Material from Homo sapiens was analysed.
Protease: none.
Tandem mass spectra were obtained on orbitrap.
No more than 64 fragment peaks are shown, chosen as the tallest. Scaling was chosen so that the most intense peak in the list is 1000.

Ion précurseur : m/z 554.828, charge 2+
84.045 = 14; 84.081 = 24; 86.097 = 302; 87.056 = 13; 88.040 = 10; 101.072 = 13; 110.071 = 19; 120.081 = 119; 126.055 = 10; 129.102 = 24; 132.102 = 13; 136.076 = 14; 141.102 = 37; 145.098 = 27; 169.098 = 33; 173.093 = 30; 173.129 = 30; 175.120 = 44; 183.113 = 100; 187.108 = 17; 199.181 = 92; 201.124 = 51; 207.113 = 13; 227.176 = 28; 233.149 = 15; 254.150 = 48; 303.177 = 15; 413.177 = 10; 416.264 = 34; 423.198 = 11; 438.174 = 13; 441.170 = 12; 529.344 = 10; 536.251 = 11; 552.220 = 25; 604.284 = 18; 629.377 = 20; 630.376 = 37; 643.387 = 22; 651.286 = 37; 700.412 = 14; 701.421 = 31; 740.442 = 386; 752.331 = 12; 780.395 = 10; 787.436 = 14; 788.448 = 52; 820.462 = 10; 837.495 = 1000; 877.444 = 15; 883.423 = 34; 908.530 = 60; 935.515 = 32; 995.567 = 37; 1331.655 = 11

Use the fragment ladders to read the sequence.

Neutral mass 1107.641 Da (precursor m/z 554.828, 2+).

Reading from the C-terminal end, the y series starts at water plus a proton (19.018):
y1 175.120: +156.102 = R
y2 303.177: +128.057 = Q
y3 416.264: +113.087 = L/I
y4 529.344: +113.080 = L/I
y5 643.387: +114.043 = N
y6 740.442: +97.055 = P
y7 837.495: +97.053 = P
y8 908.530: +71.035 = A
y9 995.567: +87.037 = S
Taking the last y ion from MH+ leaves 113.08 = L/I

Match = LSAPPNLIQR, mass (calc.) = 1107.640 Da. These steps cannot tell L from I.

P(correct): 99%
What each peak is: Imm-Q-NH3 at 84.045, Imm-L/I at 86.097, Imm-N at 87.056, Imm-Q at 101.072, int(AP-CO) at 141.102, int(AP) at 169.098, a(2) at 173.129, y(1) at 175.120, b(2)-H2O at 183.113, int(LI-CO) at 199.181, b(2) at 201.124, int(LI) at 227.176, b(3)-H2O at 254.150, y(2) at 303.177, y(3) at 416.264, y(4) at 529.344, y(5) at 643.387, y(6) at 740.442, y(7)-NH3 at 820.462, y(7) at 837.495, y(8) at 908.530, y(9) at 995.567